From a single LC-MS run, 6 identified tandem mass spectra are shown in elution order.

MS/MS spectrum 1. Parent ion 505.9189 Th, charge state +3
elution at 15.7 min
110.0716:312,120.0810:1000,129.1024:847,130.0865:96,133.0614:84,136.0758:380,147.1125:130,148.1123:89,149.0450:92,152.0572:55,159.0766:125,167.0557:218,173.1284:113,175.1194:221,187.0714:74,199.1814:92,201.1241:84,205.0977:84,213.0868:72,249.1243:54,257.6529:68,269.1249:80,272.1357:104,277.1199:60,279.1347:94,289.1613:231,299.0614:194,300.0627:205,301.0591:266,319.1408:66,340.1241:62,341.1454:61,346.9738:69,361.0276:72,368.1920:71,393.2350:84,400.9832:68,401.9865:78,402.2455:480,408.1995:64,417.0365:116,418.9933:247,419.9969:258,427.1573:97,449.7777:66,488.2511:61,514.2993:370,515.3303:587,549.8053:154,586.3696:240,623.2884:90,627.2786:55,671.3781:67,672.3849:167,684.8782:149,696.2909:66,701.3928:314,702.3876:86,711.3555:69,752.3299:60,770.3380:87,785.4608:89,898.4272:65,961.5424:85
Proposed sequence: ISSHDSSTN(deam)ALINR [very high]
Explained peaks:
110.0716:312 (imm. H),120.0810:1000 (unknown),129.1024:847 (unknown),130.0865:96 (unknown),133.0614:84 (unknown),136.0758:380 (unknown),147.1125:130 (unknown),148.1123:89 (unknown),149.0450:92 (unknown),152.0572:55 (unknown),159.0766:125 (unknown),167.0557:218 (unknown),173.1284:113 (a2),175.1194:221 (y1),187.0714:74 (unknown),199.1814:92 (unknown),201.1241:84 (b2),205.0977:84 (unknown),213.0868:72 (unknown),249.1243:54 (unknown),257.6529:68 (unknown),269.1249:80 (unknown),272.1357:104 (y2-NH3),277.1199:60 (unknown),279.1347:94 (unknown),289.1613:231 (y2),299.0614:194 (unknown),300.0627:205 (unknown),301.0591:266 (unknown),319.1408:66 (unknown),340.1241:62 (int SHD),341.1454:61 (unknown),346.9738:69 (unknown),361.0276:72 (unknown),368.1920:71 (unknown),393.2350:84 (unknown),400.9832:68 (unknown),401.9865:78 (unknown),402.2455:480 (y3),408.1995:64 (unknown),417.0365:116 (unknown),418.9933:247 (unknown),419.9969:258 (unknown),427.1573:97 (int SSHD),449.7777:66 (unknown),488.2511:61 (unknown),514.2993:370 (unknown),515.3303:587 (y4),549.8053:154 (unknown),586.3696:240 (y5),623.2884:90 (unknown),627.2786:55 (b6),671.3781:67 (unknown),672.3849:167 (unknown),684.8782:149 (unknown),696.2909:66 (b7-H2O),701.3928:314 (y6),702.3876:86 (unknown),711.3555:69 (unknown),752.3299:60 (unknown),770.3380:87 (unknown),785.4608:89 (unknown),898.4272:65 (unknown),961.5424:85 (unknown)

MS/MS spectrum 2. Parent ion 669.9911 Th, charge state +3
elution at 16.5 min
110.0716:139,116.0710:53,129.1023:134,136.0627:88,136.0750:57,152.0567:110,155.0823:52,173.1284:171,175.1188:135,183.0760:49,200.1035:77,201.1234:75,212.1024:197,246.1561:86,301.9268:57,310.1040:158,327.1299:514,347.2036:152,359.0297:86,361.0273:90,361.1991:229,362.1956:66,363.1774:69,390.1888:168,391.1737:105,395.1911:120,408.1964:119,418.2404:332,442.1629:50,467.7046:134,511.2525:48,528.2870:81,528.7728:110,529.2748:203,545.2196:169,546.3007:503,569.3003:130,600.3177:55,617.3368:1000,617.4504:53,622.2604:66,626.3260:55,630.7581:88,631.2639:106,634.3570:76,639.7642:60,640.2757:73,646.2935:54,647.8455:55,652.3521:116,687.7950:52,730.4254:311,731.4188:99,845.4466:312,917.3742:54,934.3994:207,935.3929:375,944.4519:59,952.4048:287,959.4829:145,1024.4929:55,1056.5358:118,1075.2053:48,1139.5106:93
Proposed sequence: QAAHPTGSSDPNDLAQATAR [very high]
Explained peaks:
110.0716:139 (imm. H),116.0710:53 (unknown),129.1023:134 (unknown),136.0627:88 (unknown),136.0750:57 (unknown),152.0567:110 (unknown),155.0823:52 (unknown),173.1284:171 (unknown),175.1188:135 (y1),183.0760:49 (b2-NH3),200.1035:77 (b2),201.1234:75 (unknown),212.1024:197 (int PN),246.1561:86 (y2),301.9268:57 (unknown),310.1040:158 (unknown),327.1299:514 (int DPN),347.2036:152 (y3),359.0297:86 (unknown),361.0273:90 (unknown),361.1991:229 (unknown),362.1956:66 (unknown),363.1774:69 (unknown),390.1888:168 (b4-H2O),391.1737:105 (b4-NH3),395.1911:120 (unknown),408.1964:119 (b4),418.2404:332 (y4),442.1629:50 (unknown),467.7046:134 (b10-H2O++),511.2525:48 (int PNDLA),528.2870:81 (y5-H2O),528.7728:110 (y10++),529.2748:203 (y5-NH3),545.2196:169 (int PTGSSD),546.3007:503 (y5),569.3003:130 (unknown),600.3177:55 (y6-NH3),617.3368:1000 (y6),617.4504:53 (unknown),622.2604:66 (unknown),626.3260:55 (unknown),630.7581:88 (b13-H2O++),631.2639:106 (b13-NH3++),634.3570:76 (unknown),639.7642:60 (b13++),640.2757:73 (unknown),646.2935:54 (b7-NH3),647.8455:55 (unknown),652.3521:116 (unknown),687.7950:52 (b14-NH3++),730.4254:311 (y7),731.4188:99 (unknown),845.4466:312 (y8),917.3742:54 (unknown),934.3994:207 (b10-H2O),935.3929:375 (b10-NH3),944.4519:59 (unknown),952.4048:287 (b10),959.4829:145 (y9),1024.4929:55 (unknown),1056.5358:118 (y10),1075.2053:48 (unknown),1139.5106:93 (unknown)

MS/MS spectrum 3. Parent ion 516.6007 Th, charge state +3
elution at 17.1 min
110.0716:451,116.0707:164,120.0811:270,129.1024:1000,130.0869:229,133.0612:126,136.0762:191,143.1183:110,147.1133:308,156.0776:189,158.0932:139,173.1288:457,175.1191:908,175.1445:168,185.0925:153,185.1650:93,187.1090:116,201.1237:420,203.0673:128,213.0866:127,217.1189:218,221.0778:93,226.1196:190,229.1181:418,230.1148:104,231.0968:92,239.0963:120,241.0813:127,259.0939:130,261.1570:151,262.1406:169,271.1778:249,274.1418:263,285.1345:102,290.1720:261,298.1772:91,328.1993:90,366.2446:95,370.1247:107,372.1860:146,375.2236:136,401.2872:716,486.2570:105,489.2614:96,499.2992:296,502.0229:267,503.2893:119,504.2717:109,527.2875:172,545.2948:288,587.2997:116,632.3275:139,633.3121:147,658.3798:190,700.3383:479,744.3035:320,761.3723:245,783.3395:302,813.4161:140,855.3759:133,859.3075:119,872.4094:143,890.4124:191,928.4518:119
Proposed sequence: VKETSIEQEELN(deam)K [high]
Explained peaks:
110.0716:451 (unknown),116.0707:164 (unknown),120.0811:270 (unknown),129.1024:1000 (y1-H2O),130.0869:229 (y1-NH3),133.0612:126 (unknown),136.0762:191 (unknown),143.1183:110 (unknown),147.1133:308 (y1),156.0776:189 (unknown),158.0932:139 (unknown),173.1288:457 (unknown),175.1191:908 (unknown),175.1445:168 (unknown),185.0925:153 (unknown),185.1650:93 (unknown),187.1090:116 (unknown),201.1237:420 (unknown),203.0673:128 (unknown),213.0866:127 (unknown),217.1189:218 (unknown),221.0778:93 (unknown),226.1196:190 (unknown),229.1181:418 (unknown),230.1148:104 (unknown),231.0968:92 (unknown),239.0963:120 (unknown),241.0813:127 (unknown),259.0939:130 (unknown),261.1570:151 (unknown),262.1406:169 (y2),271.1778:249 (unknown),274.1418:263 (unknown),285.1345:102 (unknown),290.1720:261 (unknown),298.1772:91 (unknown),328.1993:90 (unknown),366.2446:95 (unknown),370.1247:107 (unknown),372.1860:146 (y6-H2O++),375.2236:136 (y3),401.2872:716 (unknown),486.2570:105 (y4-H2O),489.2614:96 (unknown),499.2992:296 (unknown),502.0229:267 (unknown),503.2893:119 (unknown),504.2717:109 (y4),527.2875:172 (b5-H2O),545.2948:288 (b5),587.2997:116 (unknown),632.3275:139 (unknown),633.3121:147 (y5),658.3798:190 (b6),700.3383:479 (unknown),744.3035:320 (unknown),761.3723:245 (y6),783.3395:302 (unknown),813.4161:140 (unknown),855.3759:133 (unknown),859.3075:119 (unknown),872.4094:143 (y7-H2O),890.4124:191 (y7),928.4518:119 (unknown)

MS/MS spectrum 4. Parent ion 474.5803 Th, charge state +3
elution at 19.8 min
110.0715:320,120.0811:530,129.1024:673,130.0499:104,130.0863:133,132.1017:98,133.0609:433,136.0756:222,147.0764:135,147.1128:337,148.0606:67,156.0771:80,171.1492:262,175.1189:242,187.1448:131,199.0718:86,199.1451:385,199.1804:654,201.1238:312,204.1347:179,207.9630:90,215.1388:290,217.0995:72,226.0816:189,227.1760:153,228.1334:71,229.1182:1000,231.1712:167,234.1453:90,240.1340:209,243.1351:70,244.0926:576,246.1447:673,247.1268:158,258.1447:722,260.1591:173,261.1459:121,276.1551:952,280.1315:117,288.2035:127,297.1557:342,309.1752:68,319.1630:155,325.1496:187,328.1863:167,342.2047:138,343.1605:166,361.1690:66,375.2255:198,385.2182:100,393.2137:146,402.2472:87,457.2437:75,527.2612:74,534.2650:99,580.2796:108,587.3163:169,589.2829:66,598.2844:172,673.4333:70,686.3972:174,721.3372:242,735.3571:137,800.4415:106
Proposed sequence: IIESMIHAAHN(deam)GK [high]
Explained peaks:
110.0715:320 (imm. H),120.0811:530 (unknown),129.1024:673 (y1-H2O),130.0499:104 (unknown),130.0863:133 (y1-NH3),132.1017:98 (unknown),133.0609:433 (unknown),136.0756:222 (unknown),147.0764:135 (unknown),147.1128:337 (y1),148.0606:67 (unknown),156.0771:80 (unknown),171.1492:262 (unknown),175.1189:242 (unknown),187.1448:131 (unknown),199.0718:86 (unknown),199.1451:385 (unknown),199.1804:654 (a2),201.1238:312 (unknown),204.1347:179 (y2),207.9630:90 (unknown),215.1388:290 (unknown),217.0995:72 (unknown),226.0816:189 (unknown),227.1760:153 (b2),228.1334:71 (unknown),229.1182:1000 (unknown),231.1712:167 (unknown),234.1453:90 (unknown),240.1340:209 (unknown),243.1351:70 (unknown),244.0926:576 (unknown),246.1447:673 (unknown),247.1268:158 (unknown),258.1447:722 (unknown),260.1591:173 (unknown),261.1459:121 (unknown),276.1551:952 (unknown),280.1315:117 (unknown),288.2035:127 (unknown),297.1557:342 (unknown),309.1752:68 (unknown),319.1630:155 (y3),325.1496:187 (unknown),328.1863:167 (unknown),342.2047:138 (unknown),343.1605:166 (unknown),361.1690:66 (unknown),375.2255:198 (unknown),385.2182:100 (unknown),393.2137:146 (unknown),402.2472:87 (unknown),457.2437:75 (unknown),527.2612:74 (y5),534.2650:99 (unknown),580.2796:108 (unknown),587.3163:169 (unknown),589.2829:66 (y11-H2O++),598.2844:172 (unknown),673.4333:70 (unknown),686.3972:174 (unknown),721.3372:242 (unknown),735.3571:137 (y7),800.4415:106 (unknown)

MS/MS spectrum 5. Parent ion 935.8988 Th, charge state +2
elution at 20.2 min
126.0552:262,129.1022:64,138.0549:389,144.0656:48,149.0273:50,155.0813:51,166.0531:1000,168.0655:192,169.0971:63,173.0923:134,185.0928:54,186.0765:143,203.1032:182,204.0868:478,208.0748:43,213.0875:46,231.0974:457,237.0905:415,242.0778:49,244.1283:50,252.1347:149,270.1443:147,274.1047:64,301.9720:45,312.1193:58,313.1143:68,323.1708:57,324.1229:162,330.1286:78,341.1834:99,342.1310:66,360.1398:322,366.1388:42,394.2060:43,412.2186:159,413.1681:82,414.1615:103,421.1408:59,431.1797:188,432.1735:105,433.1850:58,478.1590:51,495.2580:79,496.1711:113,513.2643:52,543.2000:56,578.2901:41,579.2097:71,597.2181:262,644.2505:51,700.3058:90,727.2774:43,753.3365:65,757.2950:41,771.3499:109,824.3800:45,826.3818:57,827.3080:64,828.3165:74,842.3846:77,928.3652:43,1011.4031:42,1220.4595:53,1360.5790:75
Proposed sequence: TEEAPATAATTTETGDSAM(ox) [very high]
Explained peaks:
126.0552:262 (unknown),129.1022:64 (unknown),138.0549:389 (unknown),144.0656:48 (unknown),149.0273:50 (unknown),155.0813:51 (unknown),166.0531:1000 (y1),168.0655:192 (unknown),169.0971:63 (int AP),173.0923:134 (y2-CH4SO),185.0928:54 (unknown),186.0765:143 (unknown),203.1032:182 (a2),204.0868:478 (unknown),208.0748:43 (unknown),213.0875:46 (b2-H2O),231.0974:457 (b2),237.0905:415 (y2),242.0778:49 (unknown),244.1283:50 (int ATA),252.1347:149 (int PAT-H2O),270.1443:147 (int PAT),274.1047:64 (int TGD),301.9720:45 (unknown),312.1193:58 (int EEA-H2O),313.1143:68 (unknown),323.1708:57 (unknown),324.1229:162 (y3),330.1286:78 (int EEA),341.1834:99 (int APAT),342.1310:66 (b3-H2O),360.1398:322 (b3),366.1388:42 (unknown),394.2060:43 (unknown),412.2186:159 (int PATAA),413.1681:82 (b4-H2O),414.1615:103 (unknown),421.1408:59 (y4-H2O),431.1797:188 (b4),432.1735:105 (y5-CH4SO),433.1850:58 (unknown),478.1590:51 (y5-H2O),495.2580:79 (unknown),496.1711:113 (y5),513.2643:52 (int PATAAT),543.2000:56 (unknown),578.2901:41 (unknown),579.2097:71 (y6-H2O),597.2181:262 (y6),644.2505:51 (unknown),700.3058:90 (unknown),727.2774:43 (unknown),753.3365:65 (b8-H2O),757.2950:41 (unknown),771.3499:109 (b8),824.3800:45 (b9-H2O),826.3818:57 (unknown),827.3080:64 (y8),828.3165:74 (unknown),842.3846:77 (b9),928.3652:43 (unknown),1011.4031:42 (unknown),1220.4595:53 (unknown),1360.5790:75 (unknown)

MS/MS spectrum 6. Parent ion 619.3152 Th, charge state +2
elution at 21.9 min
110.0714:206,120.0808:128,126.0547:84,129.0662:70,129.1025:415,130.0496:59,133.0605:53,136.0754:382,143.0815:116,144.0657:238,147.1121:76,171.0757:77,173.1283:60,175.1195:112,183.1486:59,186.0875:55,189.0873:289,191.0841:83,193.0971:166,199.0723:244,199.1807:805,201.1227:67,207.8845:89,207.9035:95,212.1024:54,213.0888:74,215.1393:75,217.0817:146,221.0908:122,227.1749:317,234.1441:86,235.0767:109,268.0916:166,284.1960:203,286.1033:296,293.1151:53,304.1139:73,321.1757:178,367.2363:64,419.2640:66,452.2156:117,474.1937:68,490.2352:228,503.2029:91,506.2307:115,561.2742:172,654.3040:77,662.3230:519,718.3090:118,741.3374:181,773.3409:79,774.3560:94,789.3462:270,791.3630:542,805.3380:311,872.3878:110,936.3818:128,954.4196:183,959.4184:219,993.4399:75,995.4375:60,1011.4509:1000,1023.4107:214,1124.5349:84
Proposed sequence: LLGYETASNNR [very high]
Explained peaks:
110.0714:206 (unknown),120.0808:128 (unknown),126.0547:84 (unknown),129.0662:70 (unknown),129.1025:415 (unknown),130.0496:59 (unknown),133.0605:53 (unknown),136.0754:382 (imm. Y),143.0815:116 (unknown),144.0657:238 (unknown),147.1121:76 (unknown),171.0757:77 (unknown),173.1283:60 (unknown),175.1195:112 (y1),183.1486:59 (unknown),186.0875:55 (unknown),189.0873:289 (unknown),191.0841:83 (unknown),193.0971:166 (int GY-CO),199.0723:244 (unknown),199.1807:805 (a2),201.1227:67 (unknown),207.8845:89 (unknown),207.9035:95 (unknown),212.1024:54 (unknown),213.0888:74 (unknown),215.1393:75 (unknown),217.0817:146 (unknown),221.0908:122 (int GY),227.1749:317 (b2),234.1441:86 (unknown),235.0767:109 (unknown),268.0916:166 (unknown),284.1960:203 (b3),286.1033:296 (unknown),293.1151:53 (int YE),304.1139:73 (unknown),321.1757:178 (unknown),367.2363:64 (unknown),419.2640:66 (unknown),452.2156:117 (unknown),474.1937:68 (unknown),490.2352:228 (y4),503.2029:91 (unknown),506.2307:115 (y9++),561.2742:172 (y5),654.3040:77 (unknown),662.3230:519 (y6),718.3090:118 (unknown),741.3374:181 (unknown),773.3409:79 (y7-H2O),774.3560:94 (unknown),789.3462:270 (unknown),791.3630:542 (y7),805.3380:311 (unknown),872.3878:110 (unknown),936.3818:128 (unknown),954.4196:183 (y8),959.4184:219 (unknown),993.4399:75 (y9-H2O),995.4375:60 (unknown),1011.4509:1000 (y9),1023.4107:214 (unknown),1124.5349:84 (y10)

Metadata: The digesting enzyme was trypsin. The peptide ions were fragmented by HCD; the mass spectrometer was Q Exactive.